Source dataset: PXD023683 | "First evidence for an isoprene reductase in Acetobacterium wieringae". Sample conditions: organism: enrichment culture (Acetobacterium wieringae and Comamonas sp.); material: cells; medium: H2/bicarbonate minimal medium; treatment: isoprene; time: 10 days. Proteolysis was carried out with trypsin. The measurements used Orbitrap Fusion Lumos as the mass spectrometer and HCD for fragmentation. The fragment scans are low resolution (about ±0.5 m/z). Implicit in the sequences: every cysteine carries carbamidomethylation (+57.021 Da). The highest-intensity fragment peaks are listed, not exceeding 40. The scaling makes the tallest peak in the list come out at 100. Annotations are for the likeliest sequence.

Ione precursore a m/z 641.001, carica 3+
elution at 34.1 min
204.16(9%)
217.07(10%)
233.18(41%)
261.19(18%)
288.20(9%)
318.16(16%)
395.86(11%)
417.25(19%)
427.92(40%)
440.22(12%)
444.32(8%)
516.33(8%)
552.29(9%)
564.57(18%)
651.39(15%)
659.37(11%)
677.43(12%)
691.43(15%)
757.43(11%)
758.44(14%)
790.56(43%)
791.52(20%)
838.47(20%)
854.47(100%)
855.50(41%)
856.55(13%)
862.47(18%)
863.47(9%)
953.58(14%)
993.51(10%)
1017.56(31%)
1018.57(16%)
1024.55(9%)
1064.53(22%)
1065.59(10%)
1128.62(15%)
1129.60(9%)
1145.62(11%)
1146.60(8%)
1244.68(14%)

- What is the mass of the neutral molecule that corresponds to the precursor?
  Neutral mass = 3 × (m/z − 1.00728) = 1919.981 Da.

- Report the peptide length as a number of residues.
  17 residues long.

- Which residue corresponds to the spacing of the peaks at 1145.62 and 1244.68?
  The spacing of 99.06 matches valine (V), whose residue mass is 99.07.

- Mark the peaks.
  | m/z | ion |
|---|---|
| 204.16 | y2 +GK |
| 440.22 | y4 +HV |
| 757.43 | y7 +GM(+15.99)I |
| 854.47 | y8 +P |
| 427.92 | y8²⁺ |
| 1017.56 | y9 +Y |
| 1145.62 | y10 +Q |
| 1244.68 | y11 +V |
| 261.19 | b2 +IF |
| 677.43 | b6 |
| 1128.62 | y10-NH3 |
| 659.37 | b6-H2O |
| 758.44 | b7-H2O |
| 233.18 | a2 |
| 855.50 | y8 isotope |
| 1018.57 | y9 isotope |
| 1129.60 | y10-NH3 isotope |
| 1146.60 | y10 isotope |

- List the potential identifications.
  - IFTTDVVQYPGM(+15.99)IHVGK: 0.99

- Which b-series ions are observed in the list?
  b2 and b6.